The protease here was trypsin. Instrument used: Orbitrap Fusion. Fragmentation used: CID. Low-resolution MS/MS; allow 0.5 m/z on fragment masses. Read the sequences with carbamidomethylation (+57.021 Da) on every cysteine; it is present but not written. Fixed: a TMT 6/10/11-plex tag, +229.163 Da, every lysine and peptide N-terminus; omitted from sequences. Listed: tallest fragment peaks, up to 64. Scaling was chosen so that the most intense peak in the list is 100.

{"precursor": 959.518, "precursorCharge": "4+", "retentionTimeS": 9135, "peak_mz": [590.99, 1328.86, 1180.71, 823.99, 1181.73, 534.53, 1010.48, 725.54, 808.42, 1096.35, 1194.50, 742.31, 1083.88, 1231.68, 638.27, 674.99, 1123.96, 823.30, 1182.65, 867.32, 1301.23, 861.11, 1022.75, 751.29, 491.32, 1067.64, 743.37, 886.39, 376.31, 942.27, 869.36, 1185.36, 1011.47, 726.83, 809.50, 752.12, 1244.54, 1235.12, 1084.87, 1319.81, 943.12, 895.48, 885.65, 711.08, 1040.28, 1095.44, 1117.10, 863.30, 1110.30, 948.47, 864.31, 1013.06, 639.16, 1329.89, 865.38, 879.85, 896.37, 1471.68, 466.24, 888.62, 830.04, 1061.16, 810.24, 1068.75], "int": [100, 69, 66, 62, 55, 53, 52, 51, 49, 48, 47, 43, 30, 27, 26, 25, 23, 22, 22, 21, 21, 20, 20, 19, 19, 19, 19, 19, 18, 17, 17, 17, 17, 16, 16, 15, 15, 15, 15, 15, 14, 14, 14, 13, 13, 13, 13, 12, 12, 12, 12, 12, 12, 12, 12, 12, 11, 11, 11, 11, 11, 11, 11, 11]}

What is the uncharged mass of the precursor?
Mass (neutral) 3834.043 Da, computed as (m/z − 1.00728) × 4.

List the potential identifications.
  FHEVPEVIPATPVPAQTPVTQMLIDSGLM(ox)DK [very strong, 99%]

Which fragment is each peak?
b8^2 (590.99), b8 (1180.71), b8 isotope (1181.73), b7^2 (534.53), y7 (1010.48), b11^2 (725.54), y5 (808.42), b4 (742.31), y3 (638.27), b10^2 (674.99), y4 (751.29), y2 (491.32), b7 (1067.64), b4 isotope (743.37), y1 (376.31), y5 isotope (809.50), y21^2 (1244.54), b21^2 or y21-H2O^2 (1235.12), y6 (895.48), y18^2 (1095.44), b17-H2O^2 (1013.06), y3 isotope (639.16), b7 isotope (1068.75)

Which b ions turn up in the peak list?
b4, b7, b8, b10 and b11.